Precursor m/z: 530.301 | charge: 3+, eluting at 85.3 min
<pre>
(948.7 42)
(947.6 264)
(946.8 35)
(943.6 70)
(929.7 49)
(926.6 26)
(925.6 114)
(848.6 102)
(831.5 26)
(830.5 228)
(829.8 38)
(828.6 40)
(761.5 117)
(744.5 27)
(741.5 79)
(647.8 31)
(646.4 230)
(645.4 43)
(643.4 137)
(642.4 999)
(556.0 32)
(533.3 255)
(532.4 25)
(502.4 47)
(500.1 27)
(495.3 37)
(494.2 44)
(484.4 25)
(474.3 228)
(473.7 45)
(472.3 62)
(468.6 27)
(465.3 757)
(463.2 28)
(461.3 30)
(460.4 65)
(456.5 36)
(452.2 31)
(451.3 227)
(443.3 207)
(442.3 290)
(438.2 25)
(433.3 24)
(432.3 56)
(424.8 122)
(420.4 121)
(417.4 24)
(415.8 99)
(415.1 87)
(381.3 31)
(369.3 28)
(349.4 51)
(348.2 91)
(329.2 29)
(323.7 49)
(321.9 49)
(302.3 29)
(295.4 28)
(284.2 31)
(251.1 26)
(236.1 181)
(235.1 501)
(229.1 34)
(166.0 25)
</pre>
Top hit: [+304.2054]-DLLDSVLPHLY [98%]
Modifications: an iTRAQ 8-plex tag on the N-terminus; Monoisotopic mass: 1587.8815 Da; Share of listed intensity explained: 62%; Protein: Cullin-associated NEDD8-dissociated protein 1 (Cand1, P97536); Position in protein: 1043-1053; Precursor neutral mass: 1587.881 Da
Marked peaks:
<pre>
(948.7 42) <b6 isotope>
(947.6 264) <b6>
(946.8 35) <unknown>
(943.6 70) <y8>
(929.7 49) <unknown>
(926.6 26) <y8-H2O isotope>
(925.6 114) <y8-H2O>
(848.6 102) <b5>
(831.5 26) <b5-H2O isotope>
(830.5 228) <b5-H2O>
(829.8 38) <unknown>
(828.6 40) <y7>
(761.5 117) <b4>
(744.5 27) <unknown>
(741.5 79) <y6>
(647.8 31) <unknown>
(646.4 230) <b3>
(645.4 43) <unknown>
(643.4 137) <y5 isotope>
(642.4 999) <y5>
(556.0 32) <unknown>
(533.3 255) <b2>
(532.4 25) <unknown>
(502.4 47) <unknown>
(500.1 27) <unknown>
(495.3 37) <unknown>
(494.2 44) <unknown>
(484.4 25) <unknown>
(474.3 228) <b6(2+)>
(473.7 45) <unknown>
(472.3 62) <y8(2+)>
(468.6 27) <unknown>
(465.3 757) <b6-H2O(2+)>
(463.2 28) <unknown>
(461.3 30) <unknown>
(460.4 65) <unknown>
(456.5 36) <unknown>
(452.2 31) <unknown>
(451.3 227) <unknown>
(443.3 207) <unknown>
(442.3 290) <unknown>
(438.2 25) <unknown>
(433.3 24) <unknown>
(432.3 56) <y3>
(424.8 122) <b5(2+)>
(420.4 121) <b1>
(417.4 24) <unknown>
(415.8 99) <b5-H2O(2+)>
(415.1 87) <y7(2+)>
(381.3 31) <unknown>
(369.3 28) <unknown>
(349.4 51) <unknown>
(348.2 91) <unknown>
(329.2 29) <unknown>
(323.7 49) <unknown>
(321.9 49) <y5(2+)>
(302.3 29) <unknown>
(295.4 28) <y2>
(284.2 31) <unknown>
(251.1 26) <unknown>
(236.1 181) <unknown>
(235.1 501) <unknown>
(229.1 34) <unknown>
(166.0 25) <unknown>
</pre>

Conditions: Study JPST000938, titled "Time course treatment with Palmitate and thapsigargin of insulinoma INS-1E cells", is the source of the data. The sample under study is from Rattus rattus. The sample: material: INS-1E insulinoma cells; strain: INS-1E. The digesting enzyme was trypsin. The fragmentation method was CID, and the measurements were made on LTQ Orbitrap Velos. Fragment masses are of low resolution, good to about 0.5 m/z.